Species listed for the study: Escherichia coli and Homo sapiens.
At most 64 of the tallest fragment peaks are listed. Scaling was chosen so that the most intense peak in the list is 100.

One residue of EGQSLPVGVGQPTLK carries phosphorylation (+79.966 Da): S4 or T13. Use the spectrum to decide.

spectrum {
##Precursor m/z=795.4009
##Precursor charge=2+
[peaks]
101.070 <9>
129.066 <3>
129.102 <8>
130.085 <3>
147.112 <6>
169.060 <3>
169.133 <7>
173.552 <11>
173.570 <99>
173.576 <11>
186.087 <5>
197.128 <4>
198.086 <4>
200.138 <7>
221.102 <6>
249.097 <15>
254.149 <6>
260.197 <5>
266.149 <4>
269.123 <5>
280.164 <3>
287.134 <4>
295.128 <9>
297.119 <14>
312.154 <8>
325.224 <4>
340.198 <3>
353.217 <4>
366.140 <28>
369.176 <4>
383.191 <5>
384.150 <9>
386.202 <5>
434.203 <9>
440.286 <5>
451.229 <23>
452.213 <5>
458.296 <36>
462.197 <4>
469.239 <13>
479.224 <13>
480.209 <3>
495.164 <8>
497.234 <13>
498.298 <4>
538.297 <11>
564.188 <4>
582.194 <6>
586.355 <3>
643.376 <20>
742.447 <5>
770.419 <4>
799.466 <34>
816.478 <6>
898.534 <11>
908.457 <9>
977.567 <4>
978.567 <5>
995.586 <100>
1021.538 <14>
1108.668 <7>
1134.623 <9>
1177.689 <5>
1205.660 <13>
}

Modification site S4, peptide EGQS[Phospho]LPVGVGQPTLK. On the basis of y4 at 458.296, y8 at 799.466 and y10 at 995.586, the site that fits is S4, not T13.

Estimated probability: 0.99
Fragment assignments:
147.112  y1
260.197  y2
458.296  y4
586.355  y5
643.376  y6
742.447  y7
799.466  y8
898.534  y9
995.586  y10
498.298  y10^2
1108.668  y11
129.102  y1-H2O
130.085  y1-NH3
440.286  y4-H2O
977.567  y10-H2O
978.567  y10-NH3
1177.689  y12-H3PO4
169.060  b2-H2O
297.119  b3-H2O
384.150  b4-H3PO4
497.234  b5-H3PO4
287.134  a3
169.133  int. PV-CO
186.087  int. GQ
197.128  int. PV
254.149  int. PVG
353.217  int. PVGV
538.297  int. PVGVGQ
101.070  immonium Q